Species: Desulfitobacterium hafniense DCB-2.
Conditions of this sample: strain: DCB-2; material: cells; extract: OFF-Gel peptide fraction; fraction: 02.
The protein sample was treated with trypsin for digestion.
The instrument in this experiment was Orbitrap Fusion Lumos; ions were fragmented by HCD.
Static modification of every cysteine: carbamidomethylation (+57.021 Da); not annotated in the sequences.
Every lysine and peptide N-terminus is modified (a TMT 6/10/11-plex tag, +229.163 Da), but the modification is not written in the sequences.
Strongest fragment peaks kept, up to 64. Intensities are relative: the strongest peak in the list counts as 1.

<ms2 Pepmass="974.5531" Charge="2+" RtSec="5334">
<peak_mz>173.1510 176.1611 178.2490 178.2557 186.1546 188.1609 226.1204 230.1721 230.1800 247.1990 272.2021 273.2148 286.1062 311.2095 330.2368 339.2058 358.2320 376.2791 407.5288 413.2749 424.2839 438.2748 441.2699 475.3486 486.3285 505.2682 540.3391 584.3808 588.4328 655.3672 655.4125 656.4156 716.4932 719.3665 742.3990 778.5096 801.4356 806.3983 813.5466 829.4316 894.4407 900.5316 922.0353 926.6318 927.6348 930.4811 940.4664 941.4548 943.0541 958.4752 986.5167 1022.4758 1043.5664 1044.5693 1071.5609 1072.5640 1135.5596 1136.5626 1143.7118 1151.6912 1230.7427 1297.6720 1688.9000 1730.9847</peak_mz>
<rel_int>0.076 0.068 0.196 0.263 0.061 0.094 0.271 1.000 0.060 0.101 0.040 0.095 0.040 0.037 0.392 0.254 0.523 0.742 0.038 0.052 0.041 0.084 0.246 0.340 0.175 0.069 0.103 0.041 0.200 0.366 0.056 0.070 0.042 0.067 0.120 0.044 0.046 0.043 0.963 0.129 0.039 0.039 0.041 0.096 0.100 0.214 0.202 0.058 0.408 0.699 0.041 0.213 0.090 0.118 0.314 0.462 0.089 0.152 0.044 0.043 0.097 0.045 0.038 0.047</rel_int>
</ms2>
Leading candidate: QM[+15.9949]VDSSEIPQLVK
Match confidence: 0.99
Modifications: oxidation on M2; Formula: C79[13C]8H148N18[15N]2O27S; Share of listed intensity explained: 63%; Bond coverage: 10 of 12; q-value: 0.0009; From protein: Penicillin-binding protein 1A (Dhaf_0235, B8G0N4); Position in protein: 86-98; Taxon: Desulfitobacterium hafniense
Annotated peaks: y1 = 376.2791; y2 = 475.3486; y3 = 588.4328; y4 = 716.4932; y5 = 813.5466; y6 = 926.6318; b1 = 358.2320; b2 = 505.2682; b4 = 719.3665; b5 = 806.3983; b7 = 1022.4758; b8 = 1135.5596; b2-CH4SO = 441.2699; b3-CH4SO = 540.3391; b4-CH4SO = 655.3672; b5-CH4SO = 742.3990; b6-CH4SO = 829.4316; b7-CH4SO = 958.4752; b8-CH4SO = 1071.5609; a1 = 330.2368; internal IPQ = 339.2058; internal PQLV = 438.2748; whole tag = 230.1721; y6 M+1 = 927.6348